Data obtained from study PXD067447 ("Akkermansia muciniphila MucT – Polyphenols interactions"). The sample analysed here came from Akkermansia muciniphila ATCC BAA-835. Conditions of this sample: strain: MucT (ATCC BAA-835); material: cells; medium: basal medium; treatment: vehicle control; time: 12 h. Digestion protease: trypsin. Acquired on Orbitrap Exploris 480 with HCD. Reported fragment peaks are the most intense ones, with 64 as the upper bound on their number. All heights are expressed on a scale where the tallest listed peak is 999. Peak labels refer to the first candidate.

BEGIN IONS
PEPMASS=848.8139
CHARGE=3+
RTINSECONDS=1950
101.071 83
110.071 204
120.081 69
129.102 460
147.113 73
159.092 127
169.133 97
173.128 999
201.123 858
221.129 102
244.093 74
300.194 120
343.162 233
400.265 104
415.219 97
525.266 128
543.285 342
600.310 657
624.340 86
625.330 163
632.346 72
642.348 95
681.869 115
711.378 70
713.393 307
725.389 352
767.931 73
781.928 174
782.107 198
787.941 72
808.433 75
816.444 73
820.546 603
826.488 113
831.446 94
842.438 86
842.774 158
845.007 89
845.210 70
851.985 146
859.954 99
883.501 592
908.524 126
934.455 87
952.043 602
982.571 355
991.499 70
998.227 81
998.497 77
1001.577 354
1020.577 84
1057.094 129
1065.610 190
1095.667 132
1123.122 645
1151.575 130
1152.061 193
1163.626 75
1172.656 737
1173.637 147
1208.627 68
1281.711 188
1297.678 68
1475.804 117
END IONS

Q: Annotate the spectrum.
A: 147.113 y_1 +K | 600.310 y_7 | 713.393 y_8 +L | 826.488 y_9 +L | 883.501 y_10 +G | 982.571 y_11 +V | 1095.667 y_12 +I | 1281.711 y_14 +GE | 1475.804 y_16 +GH | 787.941 y_17++ +V | 851.985 y_18++ +K | 908.524 y_19++ +L | 952.043 y_20++ +S | 1065.610 y_22++ +QV | 1123.122 y_23++ +D | 1172.656 y_24++ +V | 782.107 y_24+++ | 201.123 b_2 +TV | 300.194 b_3 +V | 415.219 b_4 +D | 543.285 b_5 +Q | 642.348 b_6 +V | 725.389 b_14++ | 781.928 b_15++ +I | 1001.577 b_20++ | 129.102 y_1-H2O | 1057.094 y_22-NH3++ | 525.266 b_5-H2O | 624.340 b_6-H2O | 625.330 b_6-NH3 | 711.378 b_7-H2O | 173.128 a_2 | 244.093 int. DQ | 343.162 int. VDQ | 101.071 imm(Q) | 110.071 imm(H)

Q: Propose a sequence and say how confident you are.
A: TVVDQVSLKVGHGEIVGLLGPNGAGK (confidence 0.99)